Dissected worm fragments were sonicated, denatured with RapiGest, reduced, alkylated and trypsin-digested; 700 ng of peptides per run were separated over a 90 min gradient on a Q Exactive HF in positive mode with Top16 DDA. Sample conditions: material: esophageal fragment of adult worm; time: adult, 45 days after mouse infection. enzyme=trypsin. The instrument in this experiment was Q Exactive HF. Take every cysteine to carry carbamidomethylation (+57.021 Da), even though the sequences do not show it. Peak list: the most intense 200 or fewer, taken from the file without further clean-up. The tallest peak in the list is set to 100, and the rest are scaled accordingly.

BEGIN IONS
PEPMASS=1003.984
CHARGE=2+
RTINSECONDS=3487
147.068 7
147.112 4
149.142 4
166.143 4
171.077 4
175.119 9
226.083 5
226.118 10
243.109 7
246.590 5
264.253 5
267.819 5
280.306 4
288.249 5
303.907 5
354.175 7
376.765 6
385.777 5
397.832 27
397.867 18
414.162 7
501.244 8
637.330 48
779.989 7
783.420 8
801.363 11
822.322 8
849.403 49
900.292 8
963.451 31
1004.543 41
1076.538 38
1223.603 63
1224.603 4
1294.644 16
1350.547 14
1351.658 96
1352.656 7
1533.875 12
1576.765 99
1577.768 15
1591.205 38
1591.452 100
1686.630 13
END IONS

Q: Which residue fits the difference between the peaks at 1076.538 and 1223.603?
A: The residue mass of phenylalanine (F) is 147.068, which matches the gap of 147.065.

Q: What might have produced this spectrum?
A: STQNPQGAFLNPDFSVER
Match probability: 99%

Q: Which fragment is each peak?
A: {"175.119": "y1", "637.330": "y5", "849.403": "y7", "963.451": "y8", "1076.538": "y9", "1223.603": "y10", "1294.644": "y11", "1351.658": "y12", "1576.765": "y14", "171.077": "b2-H2O", "414.162": "b4-NH3", "226.118": "int(PQ)", "243.109": "int(QN)", "354.175": "int(PQGA)", "501.244": "int(PQGAF)", "1224.603": "y10 isotope", "1352.656": "y12 isotope", "1577.768": "y14 isotope"}

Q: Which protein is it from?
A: BAT2_N domain-containing protein (A0A5K4FG55), residues 634 to 651 (shared; other genes: 1).

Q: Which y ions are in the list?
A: y1, y5, y7, y8, y9, y10, y11, y12 and y14.

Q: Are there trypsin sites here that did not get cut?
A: None were missed.